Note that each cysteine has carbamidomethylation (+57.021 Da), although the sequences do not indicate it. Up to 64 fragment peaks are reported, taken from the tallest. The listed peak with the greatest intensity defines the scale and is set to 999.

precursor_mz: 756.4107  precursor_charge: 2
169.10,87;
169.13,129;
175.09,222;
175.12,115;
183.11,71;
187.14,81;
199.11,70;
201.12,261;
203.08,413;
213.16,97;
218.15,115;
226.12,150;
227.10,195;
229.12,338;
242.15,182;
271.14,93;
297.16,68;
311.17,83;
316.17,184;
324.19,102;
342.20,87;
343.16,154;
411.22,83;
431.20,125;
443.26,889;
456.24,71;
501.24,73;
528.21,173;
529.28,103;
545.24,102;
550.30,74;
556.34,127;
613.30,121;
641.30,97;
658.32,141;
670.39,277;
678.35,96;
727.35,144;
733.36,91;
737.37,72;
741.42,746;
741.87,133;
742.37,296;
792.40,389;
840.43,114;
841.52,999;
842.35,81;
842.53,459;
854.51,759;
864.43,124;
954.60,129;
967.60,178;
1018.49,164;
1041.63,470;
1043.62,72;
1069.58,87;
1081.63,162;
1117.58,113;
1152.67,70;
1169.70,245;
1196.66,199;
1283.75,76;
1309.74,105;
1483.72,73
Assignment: MALDNLLANLPQAK - 0.99
Modifications: none | Theoretical neutral mass: 1510.8177 Da | Precursor error: -7.2 ppm | Intensity explained: 50% | Cleavages seen: 10 of 13 | Source protein: GTPase-activating protein and VPS9 domain-containing protein 1 (Gapvd1, A0A8C2QG51) | Observed mass: 1510.807 Da | Residues the ladder does not order: M1-A2, P11-Q12, A13-K14
Annotated peaks: y4 = 443.26, y8 = 854.51, y7 = 741.42, b2 = 203.08, int(LD) = 229.12, y6 = 670.39, y2-17 = 201.12, a2 = 175.09, y11 = 1196.66, b3 = 316.17, y9 = 967.60, b5-17 = 528.21, y10 = 1081.63, int(LDN) = 343.16, int(PQ) = 226.12, b6 = 658.32, y5 = 556.34, b4 = 431.20, y2 = 218.15, y12 = 1309.74, b5 = 545.24, b6-17 = 641.30, b10 = 1069.58, int(LDNL) = 456.24, int(PQA) = 297.16

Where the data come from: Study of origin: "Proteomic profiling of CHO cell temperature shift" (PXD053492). The analysed material came from Cricetulus griseus. Sample conditions: strain: CHO-K1 (monoclonal antibody producing); material: cells; medium: SFM-II; treatment: 37 °C (no shift). enzyme=trypsin. These are HCD spectra acquired on Orbitrap Eclipse.